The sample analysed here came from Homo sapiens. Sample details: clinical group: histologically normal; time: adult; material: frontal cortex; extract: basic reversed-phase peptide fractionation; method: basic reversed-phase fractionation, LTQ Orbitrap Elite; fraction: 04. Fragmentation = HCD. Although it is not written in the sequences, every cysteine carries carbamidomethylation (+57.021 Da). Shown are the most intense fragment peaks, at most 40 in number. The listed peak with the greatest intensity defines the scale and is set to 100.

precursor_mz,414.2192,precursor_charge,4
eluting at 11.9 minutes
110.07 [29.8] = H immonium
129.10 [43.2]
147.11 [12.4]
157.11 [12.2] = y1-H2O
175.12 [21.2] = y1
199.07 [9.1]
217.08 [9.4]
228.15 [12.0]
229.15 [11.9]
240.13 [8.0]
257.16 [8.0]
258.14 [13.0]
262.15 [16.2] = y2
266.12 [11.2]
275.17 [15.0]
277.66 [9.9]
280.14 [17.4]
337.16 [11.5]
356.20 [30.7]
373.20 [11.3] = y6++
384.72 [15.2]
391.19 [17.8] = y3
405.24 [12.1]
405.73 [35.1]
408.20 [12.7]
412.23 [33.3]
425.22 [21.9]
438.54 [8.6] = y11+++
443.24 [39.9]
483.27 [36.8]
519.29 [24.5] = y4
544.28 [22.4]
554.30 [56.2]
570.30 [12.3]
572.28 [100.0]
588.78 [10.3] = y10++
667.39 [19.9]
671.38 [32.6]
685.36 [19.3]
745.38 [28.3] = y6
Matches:
1. KIVHSESQPEKESR (prob. 99%)
Formula: C69H116N22O25; Calculated monoisotopic mass: 1652.8482 Da; Precursor mass error: -0.3 ppm; Bonds covered: 7 of 13; Protein's organism: Homo sapiens; Neutral mass: 1652.848 Da; Residues the ladder does not order: K1-V3, S5-Q8, P9-E10